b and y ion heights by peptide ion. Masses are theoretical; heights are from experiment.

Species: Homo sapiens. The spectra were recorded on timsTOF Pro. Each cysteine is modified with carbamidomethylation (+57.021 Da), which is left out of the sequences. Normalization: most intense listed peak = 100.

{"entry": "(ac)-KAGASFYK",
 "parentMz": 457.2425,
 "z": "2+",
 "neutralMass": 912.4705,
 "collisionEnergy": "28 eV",
 "peak_list": [[299.17,24,"b3"],[370.21,43,"b4"],[457.24,21,"b5"],[457.24,40,"y3"],[544.28,83,"y4"],[615.31,100,"y5"]]}

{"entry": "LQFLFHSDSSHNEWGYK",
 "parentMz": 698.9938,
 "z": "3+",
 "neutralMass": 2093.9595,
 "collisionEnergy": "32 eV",
 "peak_list": [[389.22,57,"b3"],[553.28,73,"y4"],[649.37,39,"b5"],[650.31,65,"b11++"],[655.28,73,"y11++"],[682.32,29,"y5"],[723.81,41,"y12++"],[786.43,58,"b6"],[796.36,42,"y6"],[797.34,93,"y13++"],[853.88,71,"y14++"],[873.46,100,"b7"],[927.42,73,"y15++"],[933.42,36,"y7"],[1107.49,57,"y9"],[1309.54,50,"y11"]]}

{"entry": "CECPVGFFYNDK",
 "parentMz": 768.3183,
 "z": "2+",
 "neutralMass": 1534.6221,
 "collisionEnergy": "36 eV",
 "peak_list": [[262.14,79,"y2"],[290.08,71,"b2"],[376.18,79,"y3"],[450.11,22,"b3"],[539.25,42,"y4"],[646.23,36,"b5"],[686.31,100,"y5"],[890.40,37,"y7"],[989.47,27,"y8"],[997.39,50,"b8"],[1086.53,54,"y9"],[1246.56,55,"y10"],[1274.50,30,"b10"],[1375.60,10,"y11"],[1389.52,32,"b11"]]}

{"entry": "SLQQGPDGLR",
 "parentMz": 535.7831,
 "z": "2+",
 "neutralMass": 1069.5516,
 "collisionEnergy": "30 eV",
 "peak_list": [[329.18,11,"b3"],[345.22,42,"y3"],[457.24,33,"b4"],[460.25,34,"y4"],[557.30,23,"y5"],[614.33,100,"y6"],[742.38,80,"y7"],[870.44,38,"y8"]]}

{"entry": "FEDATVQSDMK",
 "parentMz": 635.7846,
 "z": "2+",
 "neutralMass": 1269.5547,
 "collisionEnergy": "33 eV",
 "peak_list": [[277.12,100,"b2"],[278.15,56,"y2"],[463.18,60,"b4"],[480.21,23,"y4"],[608.27,32,"y5"],[663.30,66,"b6"],[707.34,59,"y6"],[808.39,88,"y7"],[879.42,46,"y8"],[994.45,47,"y9"],[1123.49,41,"y10"],[1124.46,73,"b10"]]}

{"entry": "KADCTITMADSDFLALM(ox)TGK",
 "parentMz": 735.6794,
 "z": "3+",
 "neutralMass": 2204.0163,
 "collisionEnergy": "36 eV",
 "peak_list": [[315.17,49,"b3"],[395.69,36,"b7++"],[565.30,52,"y5"],[636.34,15,"y6"],[655.27,56,"b12++"],[749.42,52,"y7"],[785.35,100,"b14++"],[790.38,45,"b7"],[815.40,33,"y15++"],[896.49,27,"y8"],[921.42,66,"b8"],[1011.52,8,"y9"],[1098.55,53,"y10"],[1284.61,39,"y12"],[1309.54,63,"b12"]]}

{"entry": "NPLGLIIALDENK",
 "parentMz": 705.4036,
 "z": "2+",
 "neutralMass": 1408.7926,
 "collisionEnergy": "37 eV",
 "peak_list": [[325.19,70,"b3"],[382.21,92,"b4"],[390.20,47,"y3"],[495.29,49,"b5"],[505.23,54,"y4"],[618.31,58,"y5"],[689.35,83,"y6"],[721.46,67,"b7"],[792.50,29,"b8"],[802.43,72,"y7"],[915.51,100,"y8"],[1028.60,23,"y9"],[1085.62,70,"y10"],[1198.70,65,"y11"]]}

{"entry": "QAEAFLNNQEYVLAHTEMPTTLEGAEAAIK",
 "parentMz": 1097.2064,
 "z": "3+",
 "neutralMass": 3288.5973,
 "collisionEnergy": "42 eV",
 "peak_list": [[331.23,50,"y3"],[547.25,87,"b5"],[659.37,57,"y7"],[660.34,68,"b6"],[774.38,52,"b7"],[864.92,54,"b15++"],[885.44,77,"y17++"],[941.98,67,"y18++"],[991.52,92,"y19++"],[1137.57,29,"y21++"],[1258.62,53,"y23++"],[1315.64,65,"y24++"],[1316.12,100,"b23++"],[1372.18,54,"y25++"],[1520.74,22,"b13"]]}

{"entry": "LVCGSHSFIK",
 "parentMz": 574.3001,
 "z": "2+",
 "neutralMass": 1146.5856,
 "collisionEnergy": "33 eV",
 "peak_list": [[260.20,33,"y2"],[373.19,67,"b3"],[407.27,100,"y3"],[494.30,57,"y4"],[631.36,61,"y5"],[718.39,44,"y6"],[775.41,60,"y7"],[888.40,54,"b8"],[935.44,100,"y8"],[1034.51,30,"y9"]]}

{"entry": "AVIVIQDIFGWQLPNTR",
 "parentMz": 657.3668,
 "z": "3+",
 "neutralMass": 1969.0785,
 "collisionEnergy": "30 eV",
 "peak_list": [[487.26,100,"y4"],[600.35,34,"y5"],[728.40,46,"y6"],[739.43,44,"b7"],[914.48,48,"y7"],[971.51,36,"y8"],[1118.57,26,"y9"]]}

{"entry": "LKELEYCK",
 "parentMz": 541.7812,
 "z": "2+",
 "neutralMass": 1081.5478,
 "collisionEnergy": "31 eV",
 "peak_list": [[242.19,100,"b2"],[307.14,78,"y2"],[371.23,38,"b3"],[470.21,42,"y3"],[484.31,99,"b4"],[599.25,100,"y4"],[613.36,53,"b5"],[712.33,66,"y5"],[776.42,40,"b6"],[841.38,94,"y6"],[969.47,41,"y7"]]}

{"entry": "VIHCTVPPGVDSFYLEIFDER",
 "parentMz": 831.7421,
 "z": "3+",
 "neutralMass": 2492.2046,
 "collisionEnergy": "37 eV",
 "peak_list": [[340.17,100,"y5++"],[419.19,30,"y3"],[481.25,86,"b9++"],[542.77,85,"y8++"],[566.26,80,"y4"],[588.30,39,"b11++"],[611.30,43,"b5"],[631.81,67,"b12++"],[679.34,49,"y5"],[710.37,60,"b6"],[807.42,46,"b7"],[808.38,36,"y6"],[843.42,59,"b15++"],[892.43,41,"y15++"],[921.47,55,"y7"],[992.49,71,"y17++"],[1084.53,36,"y8"],[1141.03,43,"y19++"],[1175.59,48,"b11"],[1409.69,27,"b13"],[1433.66,7,"y11"]]}

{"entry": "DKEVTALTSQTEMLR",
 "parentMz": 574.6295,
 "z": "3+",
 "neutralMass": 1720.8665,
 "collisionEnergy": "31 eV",
 "peak_list": [[244.13,63,"b2"],[373.17,60,"b3"],[419.24,60,"y3"],[472.24,84,"b4"],[537.28,69,"b10++"],[548.29,100,"y4"],[573.29,49,"b5"],[644.33,84,"b6"],[649.33,42,"y5"],[652.32,60,"b12++"],[757.41,71,"b7"],[777.39,60,"y6"],[858.46,51,"b8"],[864.42,37,"y7"],[945.49,52,"b9"],[965.47,53,"y8"],[1078.56,36,"y9"],[1174.59,52,"b11"]]}